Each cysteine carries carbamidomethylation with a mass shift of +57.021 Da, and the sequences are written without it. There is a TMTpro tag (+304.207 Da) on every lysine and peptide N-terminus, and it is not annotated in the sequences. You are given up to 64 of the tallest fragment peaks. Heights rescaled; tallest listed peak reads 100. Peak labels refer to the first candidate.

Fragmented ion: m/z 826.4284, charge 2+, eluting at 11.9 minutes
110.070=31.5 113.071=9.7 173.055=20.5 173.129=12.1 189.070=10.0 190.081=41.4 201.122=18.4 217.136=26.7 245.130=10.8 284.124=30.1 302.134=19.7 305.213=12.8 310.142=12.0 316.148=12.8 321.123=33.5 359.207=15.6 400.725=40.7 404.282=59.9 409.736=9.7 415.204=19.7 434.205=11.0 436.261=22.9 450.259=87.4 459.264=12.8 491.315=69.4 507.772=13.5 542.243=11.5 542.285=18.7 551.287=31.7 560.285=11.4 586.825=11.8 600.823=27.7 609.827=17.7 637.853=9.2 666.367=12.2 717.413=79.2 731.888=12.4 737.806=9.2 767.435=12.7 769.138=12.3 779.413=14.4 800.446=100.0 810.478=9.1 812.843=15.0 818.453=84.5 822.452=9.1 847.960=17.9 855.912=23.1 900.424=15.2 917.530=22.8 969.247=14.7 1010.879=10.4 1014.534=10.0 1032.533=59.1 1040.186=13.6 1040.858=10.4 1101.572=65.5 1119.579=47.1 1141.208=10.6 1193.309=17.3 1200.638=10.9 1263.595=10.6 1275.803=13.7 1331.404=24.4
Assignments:
190.081 y2
321.123 y3
434.205 y4
404.282 b1
491.315 b2
717.413 b4
818.453 b5
917.530 b6
1032.533 b7
1119.579 b8
173.055 y2-NH3
800.446 b5-H2O
1014.534 b7-H2O
1101.572 b8-H2O
1200.638 b9-H2O
173.129 internal TV-CO
189.070 internal MG
201.122 internal TV
217.136 internal IM-CO
245.130 internal IM
284.124 internal VDS-H2O
302.134 internal VDS
316.148 internal TVD
542.243 internal PETVD
305.213 whole tag
Candidate: VSPETVDSVIMGN
Certainty: almost certain
Elemental formula: C64[13C]7H119N15[15N]2O25S | Bond coverage: 10 of 12 | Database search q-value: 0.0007 | Neutral mass: 1650.842 Da | Cleavage: one end was not made by the enzyme | Residues whose order the peaks leave open: P3-E4, G12-N13

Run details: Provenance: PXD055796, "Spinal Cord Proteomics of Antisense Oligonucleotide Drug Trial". The sample comes from Homo sapiens. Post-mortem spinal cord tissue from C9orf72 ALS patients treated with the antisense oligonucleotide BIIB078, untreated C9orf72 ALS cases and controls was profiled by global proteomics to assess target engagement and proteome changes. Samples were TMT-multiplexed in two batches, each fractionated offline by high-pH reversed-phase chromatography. Recorded for this sample: run type: fraction series; material: spinal cord tissue; extract: high-pH reversed-phase peptide fraction; fraction: 62. Proteins were cut into peptides with trypsin. Acquired on Orbitrap Astral with HCD.